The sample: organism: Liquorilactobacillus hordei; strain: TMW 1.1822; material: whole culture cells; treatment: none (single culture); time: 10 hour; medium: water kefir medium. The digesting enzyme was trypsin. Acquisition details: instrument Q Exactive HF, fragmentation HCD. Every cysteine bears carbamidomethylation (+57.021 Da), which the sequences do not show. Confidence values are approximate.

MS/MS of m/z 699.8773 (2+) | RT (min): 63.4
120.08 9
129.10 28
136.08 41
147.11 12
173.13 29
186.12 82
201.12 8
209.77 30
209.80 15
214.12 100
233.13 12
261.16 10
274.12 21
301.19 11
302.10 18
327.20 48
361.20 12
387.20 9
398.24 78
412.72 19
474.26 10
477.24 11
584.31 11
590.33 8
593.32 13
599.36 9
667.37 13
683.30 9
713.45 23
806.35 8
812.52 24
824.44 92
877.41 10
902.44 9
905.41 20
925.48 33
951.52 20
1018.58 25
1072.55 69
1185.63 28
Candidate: NVIFTPHIGASSR 99%
Modified residues: none
Intensity explained: 52%
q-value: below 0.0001
Organism: Liquorilactobacillus hordei
Order taken from the database: N1-V2, P6-H7, G9-R13
What each peak is: {"214.12": "b2", "824.44": "y8", "186.12": "a2", "1072.55": "y10", "327.20": "b3", "925.48": "y9", "1185.63": "y11", "412.72": "y8++", "593.32": "y11++", "584.31": "y11-H2O++", "477.24": "y5", "261.16": "int. IF", "120.08": "immonium F", "590.33": "y6"}